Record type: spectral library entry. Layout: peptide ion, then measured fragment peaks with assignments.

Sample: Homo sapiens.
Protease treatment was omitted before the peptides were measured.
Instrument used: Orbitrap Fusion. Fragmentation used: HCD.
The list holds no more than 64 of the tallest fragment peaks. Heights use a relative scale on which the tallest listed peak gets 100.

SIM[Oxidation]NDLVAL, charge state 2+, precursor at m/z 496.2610
* 84.081 = 15
* 86.096 = 100 (imm(L/I))
* 87.055 = 5 (imm(N))
* 88.039 = 4 (imm(D))
* 118.086 = 3
* 120.081 = 15
* 122.027 = 4
* 129.102 = 17
* 132.102 = 59 (y1)
* 136.076 = 3
* 143.118 = 13 (int. VA-CO)
* 157.134 = 11
* 159.113 = 3
* 171.113 = 9 (int. VA)
* 173.128 = 10 (a2)
* 173.478 = 7
* 173.488 = 4
* 175.108 = 3
* 184.073 = 4
* 201.124 = 8 (b2)
* 203.139 = 68 (y2)
* 219.044 = 3
* 229.118 = 3 (int. DL)
* 230.077 = 3 (int. ND)
* 236.070 = 4
* 242.150 = 3
* 244.093 = 4
* 262.086 = 10 (int. M[Oxidation]N)
* 280.124 = 3
* 284.197 = 5 (y3-H2O)
* 302.207 = 3 (y3)
* 313.115 = 3
* 348.160 = 5 (b3)
* 357.178 = 3
* 360.086 = 3
* 377.113 = 23 (int. M[Oxidation]ND)
* 395.195 = 14
* 402.166 = 4
* 430.714 = 13
* 462.202 = 4 (b4)
* 487.219 = 4
* 490.198 = 8 (int. IM[Oxidation]ND)
* 493.001 = 3
* 513.891 = 4
* 519.536 = 3
* 536.268 = 3
* 542.194 = 3
* 559.219 = 9 (b5-H2O)
* 560.204 = 4 (b5-NH3)
* 577.230 = 18 (b5)
* 589.266 = 4
* 645.296 = 3
* 655.277 = 3
* 672.304 = 10 (b6-H2O)
* 673.291 = 7 (b6-NH3)
* 690.314 = 19 (b6)
* 754.345 = 3
* 761.387 = 3 (a7)
* 771.372 = 15 (b7-H2O)
* 772.361 = 11 (b7-NH3)
* 789.382 = 34 (b7)
* 842.409 = 7 (b8-H2O)
* 843.399 = 5 (b8-NH3)
* 860.420 = 21 (b8)
ID confidence: almost certain, 99%

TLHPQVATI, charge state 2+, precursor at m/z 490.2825
* 84.044 = 9 (imm(Q-NH3))
* 84.081 = 16
* 86.096 = 100 (imm(L/I))
* 101.071 = 6 (imm(Q))
* 110.071 = 57 (imm(H))
* 115.086 = 5
* 118.086 = 9
* 120.081 = 30
* 129.102 = 21
* 132.102 = 65 (y1)
* 136.076 = 6
* 138.066 = 4
* 143.118 = 4
* 147.076 = 4
* 157.134 = 7
* 169.061 = 5
* 169.134 = 5
* 173.092 = 8 (int. AT)
* 173.128 = 13
* 183.113 = 4
* 186.087 = 15
* 187.144 = 23 (a2)
* 198.124 = 5 (int. PQ-CO)
* 201.124 = 6
* 215.139 = 11 (b2)
* 226.119 = 28 (int. PQ)
* 233.150 = 59 (y2)
* 233.165 = 16
* 235.119 = 9 (int. HP)
* 261.160 = 8
* 286.177 = 7 (y3-H2O)
* 290.162 = 5
* 304.187 = 5 (y3)
* 325.188 = 13 (int. PQV)
* 334.188 = 9 (b3-H2O)
* 345.168 = 10
* 352.198 = 55 (b3)
* 363.178 = 4 (int. HPQ)
* 374.211 = 14 (b7++)
* 396.225 = 7 (int. PQVA)
* 415.731 = 9 (b8-H2O++)
* 424.736 = 36 (b8++)
* 440.729 = 13
* 472.273 = 6
* 479.262 = 6
* 481.278 = 85 (precursor-H2O++)
* 549.315 = 4 (a5)
* 557.341 = 4
* 577.311 = 24 (b5)
* 579.326 = 6
* 590.353 = 6
* 610.357 = 8 (y6-H2O)
* 648.384 = 9 (a6)
* 676.379 = 34 (b6)
* 678.348 = 4
* 694.353 = 10
* 719.398 = 12
* 747.416 = 72 (b7)
* 793.421 = 11
* 830.453 = 22 (b8-H2O)
* 848.463 = 61 (b8)
* 858.471 = 4
* 863.427 = 6
* 957.538 = 6
ID confidence: almost certain, 99%

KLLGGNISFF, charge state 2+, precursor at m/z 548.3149
* 84.044 = 3
* 84.081 = 16 (imm(K-NH3))
* 86.096 = 30 (imm(L/I))
* 87.044 = 6
* 87.055 = 2 (imm(N))
* 89.060 = 44
* 99.080 = 9
* 101.071 = 2
* 110.071 = 2
* 117.055 = 3
* 117.091 = 1
* 120.081 = 67 (imm(F))
* 129.102 = 12
* 131.070 = 2
* 132.102 = 4
* 133.086 = 41
* 136.076 = 7
* 166.086 = 30 (y1)
* 171.113 = 1 (int. LG)
* 173.485 = 2
* 175.097 = 2
* 177.112 = 14
* 196.145 = 2
* 197.129 = 2
* 197.165 = 2
* 207.113 = 7 (int. SF-CO)
* 221.139 = 2
* 229.094 = 2 (int. GGN)
* 231.171 = 2
* 235.108 = 4 (int. SF)
* 283.176 = 2 (b6-H2O++)
* 297.156 = 2
* 313.155 = 16 (y2)
* 342.178 = 4 (int. LGGN)
* 355.271 = 4 (b3)
* 383.235 = 3 (b8-H2O++)
* 392.241 = 2 (b8++)
* 400.188 = 3 (y3)
* 410.241 = 2
* 415.255 = 5
* 455.262 = 2
* 456.769 = 6 (b9-H2O++)
* 465.775 = 3 (b9++)
* 482.284 = 4
* 513.328 = 3
* 517.762 = 2
* 526.273 = 3
* 531.339 = 100
* 538.795 = 5
* 539.287 = 2
* 566.332 = 4 (b6-NH3)
* 583.358 = 7 (b6)
* 668.446 = 2 (a7)
* 696.442 = 11 (b7)
* 740.363 = 2
* 741.360 = 3 (y7)
* 765.462 = 10 (b8-H2O)
* 783.473 = 23 (b8)
* 803.395 = 2
* 853.448 = 2
* 854.444 = 2 (y8)
* 864.489 = 4
* 912.531 = 2 (b9-H2O)
* 930.542 = 27 (b9)
ID confidence: almost certain, 99%